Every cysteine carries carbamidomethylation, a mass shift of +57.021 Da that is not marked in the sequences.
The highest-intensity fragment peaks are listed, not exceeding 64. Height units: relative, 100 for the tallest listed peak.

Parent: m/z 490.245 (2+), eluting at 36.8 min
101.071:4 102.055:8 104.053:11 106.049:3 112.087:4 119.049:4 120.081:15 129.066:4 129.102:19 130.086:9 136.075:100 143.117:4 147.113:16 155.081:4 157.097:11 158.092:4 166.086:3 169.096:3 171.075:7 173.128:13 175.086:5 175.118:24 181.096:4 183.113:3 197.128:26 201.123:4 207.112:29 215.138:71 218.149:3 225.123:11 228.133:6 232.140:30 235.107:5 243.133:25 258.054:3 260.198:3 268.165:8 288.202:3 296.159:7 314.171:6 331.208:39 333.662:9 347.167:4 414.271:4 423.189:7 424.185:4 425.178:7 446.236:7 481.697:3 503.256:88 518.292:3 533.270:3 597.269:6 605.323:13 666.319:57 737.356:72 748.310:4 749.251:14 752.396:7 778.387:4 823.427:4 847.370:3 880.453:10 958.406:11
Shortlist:
- ELAYGDGVR, 0.99
Modified residues: none
Calculated mass: 978.4771 Da
Matched intensity: 66%
Bond coverage: 6 of 8
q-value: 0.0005
Observed mass: 978.475 Da
Order taken from the database: E1-L2, G7-V8
What each peak is:
102.055 → a1
112.087 → imm R-NH3
129.102 → internal GV-CO
136.075 → imm Y
157.097 → internal GV
158.092 → y1-NH3
175.118 → y1
207.112 → internal AY-CO
215.138 → a2
225.123 → b2-H2O
235.107 → internal AY
243.133 → b2
296.159 → b3-H2O
314.171 → b3
331.208 → y3
333.662 → y6++
446.236 → y4
503.256 → y5
666.319 → y6
737.356 → y7

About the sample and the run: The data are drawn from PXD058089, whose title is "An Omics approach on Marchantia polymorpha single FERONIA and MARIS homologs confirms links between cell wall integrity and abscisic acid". Species of origin: Marchantia polymorpha. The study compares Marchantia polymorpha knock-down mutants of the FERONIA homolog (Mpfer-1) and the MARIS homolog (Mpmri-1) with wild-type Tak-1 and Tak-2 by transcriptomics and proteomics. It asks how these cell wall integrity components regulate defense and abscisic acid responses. Recorded for this sample: run type: fraction series; material: thallus with rhizoids; pooled conditions: Tak-1, Tak-2, Mpfer-1, Mpmri-1; extract: strong cation exchange fractionation; fraction: SCX fraction 6. Digested with trypsin. Spectra from Q Exactive Plus, fragmentation method HCD.